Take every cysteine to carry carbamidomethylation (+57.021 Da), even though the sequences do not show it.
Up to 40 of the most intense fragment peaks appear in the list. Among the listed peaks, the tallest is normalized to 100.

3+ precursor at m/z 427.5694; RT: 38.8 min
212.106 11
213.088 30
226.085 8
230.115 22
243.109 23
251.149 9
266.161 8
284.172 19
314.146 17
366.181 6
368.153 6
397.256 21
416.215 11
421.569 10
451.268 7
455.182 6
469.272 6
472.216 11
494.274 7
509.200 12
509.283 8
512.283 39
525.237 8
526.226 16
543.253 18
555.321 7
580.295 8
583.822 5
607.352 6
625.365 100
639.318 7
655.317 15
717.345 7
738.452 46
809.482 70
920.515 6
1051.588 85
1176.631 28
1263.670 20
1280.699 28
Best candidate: NVNQSLLDLHK - almost certain, 99%
Calculated monoisotopic mass: 1279.6884 Da | Precursor error: -1.6 ppm | Intensity explained: 42% | Backbone bonds with an ion: 5 of 10
Ions assigned: 625.365: y(5); 738.452: y(6); 512.283: y(4); 1280.699: p; 397.256: y(3); 284.172: y(2); 543.253: b(5); 526.226: b(5)-NH3; 421.569: p-H2O+++; 525.237: b(5)-H2O; 266.161: y(2)-H2O; 494.274: y(4)-H2O; 607.352: y(5)-H2O

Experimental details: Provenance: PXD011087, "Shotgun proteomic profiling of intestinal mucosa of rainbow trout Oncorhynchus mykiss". Source organism: Oncorhynchus mykiss. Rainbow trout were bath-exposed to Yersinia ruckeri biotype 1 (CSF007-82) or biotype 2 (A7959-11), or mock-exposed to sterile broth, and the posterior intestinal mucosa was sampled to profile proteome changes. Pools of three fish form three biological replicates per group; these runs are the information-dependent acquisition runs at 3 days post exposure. The sample: material: posterior intestinal mucosa; treatment: Yersinia ruckeri biotype 2 (A7959-11) bath exposure; time: 3 days post exposure; extract: FASP tryptic digest. Proteolysis: trypsin. MS instrument: TripleTOF 5600.